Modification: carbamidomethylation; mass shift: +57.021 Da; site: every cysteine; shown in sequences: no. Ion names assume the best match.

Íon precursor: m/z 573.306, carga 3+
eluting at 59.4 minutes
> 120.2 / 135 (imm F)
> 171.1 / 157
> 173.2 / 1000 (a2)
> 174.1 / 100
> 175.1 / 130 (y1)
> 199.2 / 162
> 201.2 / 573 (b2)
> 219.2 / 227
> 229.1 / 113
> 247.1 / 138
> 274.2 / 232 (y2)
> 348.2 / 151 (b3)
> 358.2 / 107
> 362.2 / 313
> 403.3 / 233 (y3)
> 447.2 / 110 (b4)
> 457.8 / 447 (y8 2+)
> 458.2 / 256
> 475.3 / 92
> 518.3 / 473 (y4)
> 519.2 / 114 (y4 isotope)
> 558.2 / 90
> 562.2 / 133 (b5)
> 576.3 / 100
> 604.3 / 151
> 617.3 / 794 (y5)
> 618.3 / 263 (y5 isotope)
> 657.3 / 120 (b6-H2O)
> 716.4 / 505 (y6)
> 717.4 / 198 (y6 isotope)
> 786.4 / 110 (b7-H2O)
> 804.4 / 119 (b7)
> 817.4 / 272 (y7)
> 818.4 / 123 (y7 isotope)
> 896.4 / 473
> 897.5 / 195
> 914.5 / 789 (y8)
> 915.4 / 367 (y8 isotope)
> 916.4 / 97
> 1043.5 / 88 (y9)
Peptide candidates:
1. TVFVDLEPTVVDEVR (prob. 99%)
Modified residues: none; Chemical formula: C77H124N18O26; Calculated monoisotopic mass: 1716.8934 Da

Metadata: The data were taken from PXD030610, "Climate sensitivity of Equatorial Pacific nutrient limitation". 100–120 l seawater filtered on 3 µm and 0.2 µm filters; SDS/HEPES extraction, magnetic bead (SP3) cleanup, trypsin digestion; C18 nanoLC, 100-min gradient, Orbitrap Fusion DDA with ion-trap MS/MS; label-free spectral counting. Conditions of this sample: organism: marine plankton community; material: filtered near-surface seawater particles. Digested with trypsin. Acquisition was done on Orbitrap Fusion. Low-resolution MS/MS; allow 0.5 m/z on fragment masses.